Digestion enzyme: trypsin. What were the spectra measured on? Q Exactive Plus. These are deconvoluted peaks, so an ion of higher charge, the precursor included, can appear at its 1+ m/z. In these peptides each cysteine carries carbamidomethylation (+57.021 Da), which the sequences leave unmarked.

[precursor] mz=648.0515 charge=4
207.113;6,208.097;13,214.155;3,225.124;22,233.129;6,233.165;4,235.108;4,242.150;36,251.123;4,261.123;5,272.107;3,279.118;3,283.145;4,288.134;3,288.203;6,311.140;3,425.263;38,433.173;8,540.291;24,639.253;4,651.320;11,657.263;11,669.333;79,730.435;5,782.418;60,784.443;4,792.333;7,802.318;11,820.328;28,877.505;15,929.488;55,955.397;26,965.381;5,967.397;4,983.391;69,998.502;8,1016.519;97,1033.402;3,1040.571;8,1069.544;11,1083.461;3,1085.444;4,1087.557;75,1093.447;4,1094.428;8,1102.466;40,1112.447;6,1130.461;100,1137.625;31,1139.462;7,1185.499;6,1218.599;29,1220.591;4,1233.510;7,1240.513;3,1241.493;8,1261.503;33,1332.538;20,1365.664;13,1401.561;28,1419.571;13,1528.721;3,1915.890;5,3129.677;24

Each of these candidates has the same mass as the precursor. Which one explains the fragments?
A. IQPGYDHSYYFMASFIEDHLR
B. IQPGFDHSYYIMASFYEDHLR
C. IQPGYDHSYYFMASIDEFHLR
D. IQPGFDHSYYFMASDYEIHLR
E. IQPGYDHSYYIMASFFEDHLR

A = IQPGYDHSYYFMASFIEDHLR. b and y ions matched in the spectrum: 13 for A, 5 for B, 10 for C, 3 for D and 8 for E.

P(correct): 99%
Assignments: [(1016.52, "y8+"), (669.33, "y5+"), (1087.56, "y9+"), (782.42, "y6+"), (929.49, "y7+"), (425.26, "y3+"), (242.15, "b2+"), (1218.60, "y10+"), (540.29, "y4+"), (225.12, "b2-NH3+"), (1365.66, "y11+"), (651.32, "y5-H2O+"), (657.26, "int(PGYDHS)"), (1069.54, "y9-H2O+"), (998.50, "y8-H2O+"), (433.17, "int(PGYD)"), (288.20, "y2+"), (207.11, "int(SF-CO)"), (1915.89, "y15+"), (251.12, "int(FM-CO)"), (283.15, "int(YF-CO)"), (235.11, "int(SF)"), (279.12, "int(FM)"), (1528.72, "y12+"), (214.16, "a2+"), (311.14, "int(YF)")]